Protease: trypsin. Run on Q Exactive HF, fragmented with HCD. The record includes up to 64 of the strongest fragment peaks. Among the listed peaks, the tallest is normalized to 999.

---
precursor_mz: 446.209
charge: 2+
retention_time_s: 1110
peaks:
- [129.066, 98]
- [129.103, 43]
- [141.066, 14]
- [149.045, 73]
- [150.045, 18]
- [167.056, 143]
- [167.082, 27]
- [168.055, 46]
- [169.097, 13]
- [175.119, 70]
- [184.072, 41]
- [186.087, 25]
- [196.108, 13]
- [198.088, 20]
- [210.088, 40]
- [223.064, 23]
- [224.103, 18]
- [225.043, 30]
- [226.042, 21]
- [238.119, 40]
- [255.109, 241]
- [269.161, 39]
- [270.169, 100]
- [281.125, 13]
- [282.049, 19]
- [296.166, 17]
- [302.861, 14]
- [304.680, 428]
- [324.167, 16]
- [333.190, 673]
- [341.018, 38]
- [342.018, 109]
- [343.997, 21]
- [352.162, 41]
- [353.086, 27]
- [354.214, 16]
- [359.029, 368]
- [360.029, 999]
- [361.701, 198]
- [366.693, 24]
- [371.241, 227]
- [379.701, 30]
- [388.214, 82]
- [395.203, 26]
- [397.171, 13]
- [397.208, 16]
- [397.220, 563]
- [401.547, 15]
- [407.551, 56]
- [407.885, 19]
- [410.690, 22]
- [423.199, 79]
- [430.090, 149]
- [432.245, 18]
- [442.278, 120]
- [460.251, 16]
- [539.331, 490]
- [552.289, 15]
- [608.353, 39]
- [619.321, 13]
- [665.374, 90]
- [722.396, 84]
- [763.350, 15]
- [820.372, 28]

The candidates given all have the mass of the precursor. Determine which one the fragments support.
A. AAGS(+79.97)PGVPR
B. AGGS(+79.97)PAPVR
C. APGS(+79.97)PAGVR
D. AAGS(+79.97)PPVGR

B.

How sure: very high
Peak labels: b2+ at 129.066; int. PA at 169.097; y1+ at 175.119; b3+ at 186.087; b4-H3PO4+ at 255.109; y5++ at 270.169; int. GGS(+79.97) at 282.049; y6-H3PO4++ at 304.680; y7-H3PO4++ at 333.190; b5-H3PO4+ at 352.162; b4+ at 353.086; y3-NH3+ at 354.214; y8-H3PO4++ at 361.701; y3+ at 371.241; precursor-H3PO4++ at 397.220; y8++ at 410.690; b6-H3PO4+ at 423.199; y4+ at 442.278; y5+ at 539.331; y6-H3PO4+ at 608.353; b8-H3PO4+ at 619.321; y7-H3PO4+ at 665.374; y8-H3PO4+ at 722.396; y7+ at 763.350; y8+ at 820.372